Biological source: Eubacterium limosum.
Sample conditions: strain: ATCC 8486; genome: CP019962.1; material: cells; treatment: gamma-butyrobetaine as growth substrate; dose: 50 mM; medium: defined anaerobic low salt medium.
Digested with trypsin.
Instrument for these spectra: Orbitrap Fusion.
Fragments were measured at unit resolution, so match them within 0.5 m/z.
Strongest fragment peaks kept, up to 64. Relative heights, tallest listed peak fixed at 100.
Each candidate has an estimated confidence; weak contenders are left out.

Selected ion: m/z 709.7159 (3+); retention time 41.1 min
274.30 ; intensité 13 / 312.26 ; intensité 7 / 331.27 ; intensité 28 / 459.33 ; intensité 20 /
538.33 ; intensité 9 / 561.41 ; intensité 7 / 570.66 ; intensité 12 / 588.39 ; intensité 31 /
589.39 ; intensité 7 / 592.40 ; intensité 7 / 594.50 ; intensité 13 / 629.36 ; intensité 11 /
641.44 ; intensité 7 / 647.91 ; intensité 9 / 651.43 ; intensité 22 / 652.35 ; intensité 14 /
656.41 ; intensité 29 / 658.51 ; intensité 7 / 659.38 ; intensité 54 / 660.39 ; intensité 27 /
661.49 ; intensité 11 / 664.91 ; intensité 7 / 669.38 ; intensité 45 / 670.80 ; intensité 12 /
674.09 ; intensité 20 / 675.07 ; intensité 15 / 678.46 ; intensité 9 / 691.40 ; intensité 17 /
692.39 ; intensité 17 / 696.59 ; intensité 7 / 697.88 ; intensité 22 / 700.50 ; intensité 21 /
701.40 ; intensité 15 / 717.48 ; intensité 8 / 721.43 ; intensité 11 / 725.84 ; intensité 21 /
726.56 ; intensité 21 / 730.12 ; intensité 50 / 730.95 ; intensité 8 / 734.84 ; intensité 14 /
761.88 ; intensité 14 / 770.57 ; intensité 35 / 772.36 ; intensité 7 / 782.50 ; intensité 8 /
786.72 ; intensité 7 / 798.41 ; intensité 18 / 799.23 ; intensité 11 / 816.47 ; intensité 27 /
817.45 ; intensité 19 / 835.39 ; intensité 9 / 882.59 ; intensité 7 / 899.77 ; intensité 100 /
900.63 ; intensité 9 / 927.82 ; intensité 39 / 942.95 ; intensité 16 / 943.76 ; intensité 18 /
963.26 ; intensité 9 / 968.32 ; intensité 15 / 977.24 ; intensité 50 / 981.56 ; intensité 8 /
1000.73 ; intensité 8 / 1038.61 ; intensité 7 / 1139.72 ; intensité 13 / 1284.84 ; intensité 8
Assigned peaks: y2 +VR (274.30) | y3 +G (331.27) | y4 +Q (459.33) | y5 +E (588.39) | y6 +A (659.38) | y7 +L (772.36) | y12^2 (656.41) | y13^2 +F (730.12) | y14^2 +L (786.72) | y16^2 +PE (899.77) | y17^2 +S (942.95) | b6 (669.38) | b7 +F (816.47) | b10 +PLI (1139.72) | b10^2 (570.66) | b12^2 +ES (678.46) | b13^2 +L (734.84) | b14^2 +A (770.57) | b17^2 +EQG (927.82) | b18^2 +V (977.24) | b3-H2O (312.26) | b5-H2O (538.33) | b6-H2O (651.43) | b7-H2O (798.41) | b10-H2O^2 (561.41) | y5+i (589.39) | y6+i (660.39) | b7-H2O+i (799.23)
Proposed sequence: ELSPELFPLIESLAEQGVR
Reliability: 99%
Mods: none | Molecular formula: C96H155N23O31 | Precursor mass error: -0.0 ppm | Share of listed intensity explained: 62% | Cleavages seen: 13 of 18